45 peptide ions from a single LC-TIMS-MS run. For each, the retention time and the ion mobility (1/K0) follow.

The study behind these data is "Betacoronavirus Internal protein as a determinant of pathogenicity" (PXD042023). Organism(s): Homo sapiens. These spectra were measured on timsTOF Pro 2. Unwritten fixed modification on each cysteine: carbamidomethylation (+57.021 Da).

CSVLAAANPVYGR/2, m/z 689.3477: 31.6 min, 1/K0 0.973
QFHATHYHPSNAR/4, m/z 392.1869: 4.2 min, 1/K0 0.735
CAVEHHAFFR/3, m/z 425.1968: 15.0 min, 1/K0 0.761
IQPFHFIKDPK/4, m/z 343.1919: 26.7 min, 1/K0 0.715
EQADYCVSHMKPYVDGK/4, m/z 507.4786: 23.3 min, 1/K0 0.835
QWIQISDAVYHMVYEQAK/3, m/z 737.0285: 47.8 min, 1/K0 0.989
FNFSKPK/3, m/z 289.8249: 14.8 min, 1/K0 0.682
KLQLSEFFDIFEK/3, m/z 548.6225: 51.1 min, 1/K0 0.806
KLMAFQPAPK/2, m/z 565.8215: 21.0 min, 1/K0 0.909
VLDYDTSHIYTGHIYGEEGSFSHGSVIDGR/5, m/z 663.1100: 37.6 min, 1/K0 0.993
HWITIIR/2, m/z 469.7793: 29.5 min, 1/K0 0.853
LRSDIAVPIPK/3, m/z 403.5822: 30.1 min, 1/K0 0.797
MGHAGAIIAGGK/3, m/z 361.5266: 13.1 min, 1/K0 0.712
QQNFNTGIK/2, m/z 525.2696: 16.2 min, 1/K0 0.858
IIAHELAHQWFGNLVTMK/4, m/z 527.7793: 42.1 min, 1/K0 0.884
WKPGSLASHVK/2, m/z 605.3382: 15.6 min, 1/K0 0.918
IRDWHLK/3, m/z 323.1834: 13.3 min, 1/K0 0.687
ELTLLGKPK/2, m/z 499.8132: 22.7 min, 1/K0 0.889
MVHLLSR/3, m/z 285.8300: 18.2 min, 1/K0 0.688
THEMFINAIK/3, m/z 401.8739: 26.9 min, 1/K0 0.714
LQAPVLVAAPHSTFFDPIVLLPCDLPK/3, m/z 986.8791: 54.5 min, 1/K0 1.087
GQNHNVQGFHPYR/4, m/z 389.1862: 12.6 min, 1/K0 0.735
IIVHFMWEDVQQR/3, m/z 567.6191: 41.1 min, 1/K0 0.820
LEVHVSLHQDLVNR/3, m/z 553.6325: 29.9 min, 1/K0 0.872
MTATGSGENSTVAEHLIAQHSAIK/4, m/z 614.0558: 29.3 min, 1/K0 0.893
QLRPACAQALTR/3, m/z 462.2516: 17.6 min, 1/K0 0.807
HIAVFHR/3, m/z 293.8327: 9.9 min, 1/K0 0.660
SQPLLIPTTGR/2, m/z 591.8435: 31.9 min, 1/K0 0.906
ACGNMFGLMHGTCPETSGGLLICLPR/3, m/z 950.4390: 47.6 min, 1/K0 1.178
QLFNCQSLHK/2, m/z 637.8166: 20.4 min, 1/K0 0.933
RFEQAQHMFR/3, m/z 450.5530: 17.1 min, 1/K0 0.785
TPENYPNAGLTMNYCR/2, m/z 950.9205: 32.7 min, 1/K0 1.124
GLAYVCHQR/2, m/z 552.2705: 12.3 min, 1/K0 0.891
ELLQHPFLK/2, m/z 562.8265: 29.1 min, 1/K0 0.921
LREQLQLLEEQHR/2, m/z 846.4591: 25.0 min, 1/K0 1.079
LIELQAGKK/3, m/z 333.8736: 15.6 min, 1/K0 0.692
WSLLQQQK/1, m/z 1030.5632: 29.8 min, 1/K0 1.222
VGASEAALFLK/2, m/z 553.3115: 36.7 min, 1/K0 0.888
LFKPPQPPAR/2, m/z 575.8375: 21.5 min, 1/K0 0.909
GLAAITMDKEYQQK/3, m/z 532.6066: 25.7 min, 1/K0 0.807
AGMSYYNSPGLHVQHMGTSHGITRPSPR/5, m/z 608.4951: 24.1 min, 1/K0 0.898
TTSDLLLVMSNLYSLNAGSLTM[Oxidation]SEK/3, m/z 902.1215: 55.4 min, 1/K0 1.137
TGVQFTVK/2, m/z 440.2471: 22.6 min, 1/K0 0.788
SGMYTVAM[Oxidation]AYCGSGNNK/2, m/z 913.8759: 26.9 min, 1/K0 1.076
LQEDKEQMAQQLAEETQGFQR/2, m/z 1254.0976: 36.4 min, 1/K0 1.302